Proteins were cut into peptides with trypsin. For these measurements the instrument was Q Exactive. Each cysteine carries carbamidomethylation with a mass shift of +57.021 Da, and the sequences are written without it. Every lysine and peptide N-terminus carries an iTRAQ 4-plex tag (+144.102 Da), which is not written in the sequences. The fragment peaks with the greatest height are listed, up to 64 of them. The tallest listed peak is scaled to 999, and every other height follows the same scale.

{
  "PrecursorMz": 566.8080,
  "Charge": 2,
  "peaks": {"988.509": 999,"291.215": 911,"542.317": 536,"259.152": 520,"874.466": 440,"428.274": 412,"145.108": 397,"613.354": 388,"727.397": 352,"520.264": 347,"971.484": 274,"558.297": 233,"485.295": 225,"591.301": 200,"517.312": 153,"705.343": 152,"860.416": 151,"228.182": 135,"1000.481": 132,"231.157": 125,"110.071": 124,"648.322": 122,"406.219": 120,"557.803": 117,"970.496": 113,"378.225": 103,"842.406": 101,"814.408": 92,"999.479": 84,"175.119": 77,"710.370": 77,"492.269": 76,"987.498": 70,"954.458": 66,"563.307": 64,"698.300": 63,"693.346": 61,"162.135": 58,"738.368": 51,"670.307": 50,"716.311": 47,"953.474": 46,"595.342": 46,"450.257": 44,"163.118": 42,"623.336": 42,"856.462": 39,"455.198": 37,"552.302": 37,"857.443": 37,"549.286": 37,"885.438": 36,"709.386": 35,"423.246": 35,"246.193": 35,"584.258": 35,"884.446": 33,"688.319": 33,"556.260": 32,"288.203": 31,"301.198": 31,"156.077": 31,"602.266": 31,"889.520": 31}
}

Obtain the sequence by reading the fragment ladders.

With m/z 566.8080 and charge 2+, the precursor has a neutral mass of 1131.601 Da.

y-ion series, C-terminus onward, starting at 19.018 (water plus a proton):
y1 291.215: +272.197 = K(+144.10)
y2 428.274: +137.059 = H
y3 485.295: +57.021 = G
y4 542.317: +57.022 = G
y5 613.354: +71.037 = A
y6 727.397: +114.043 = N
y7 874.466: +147.069 = F
MH+ - last y ion: 258.14 = N with the terminal +144.10

b series, read from the N-terminus, beginning at a proton (1.007):
b1 259.152: +258.145 = N with the terminal +144.10
b2 406.219: +147.067 = F
b3 520.264: +114.045 = N
b4 591.301: +71.037 = A
b5 648.322: +57.021 = G
b6 705.343: +57.021 = G
b7 842.406: +137.063 = H
Subtracting water and the last b ion from MH+: 272.19 = K(+144.10)

The spectrum matches NFNAGGHK, whose calculated mass is 1131.603 Da.

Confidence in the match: 0.99
Assignments: y1 291.215; y4 542.317; b1 259.152; y7 874.466; y2 428.274; tag ion 145.108; y5 613.354; y6 727.397; b3 520.264; precursor-NH3(2+) 558.297; y3 485.295; b4 591.301; b6 705.343; a1 231.157; imm. H 110.071; b5 648.322; b2 406.219; precursor-H2O(2+) 557.803; a2 378.225; b7 842.406; a7 814.408; y6-NH3 710.370; a3 492.269; a4 563.307; y7-NH3 857.443; b6-NH3 688.319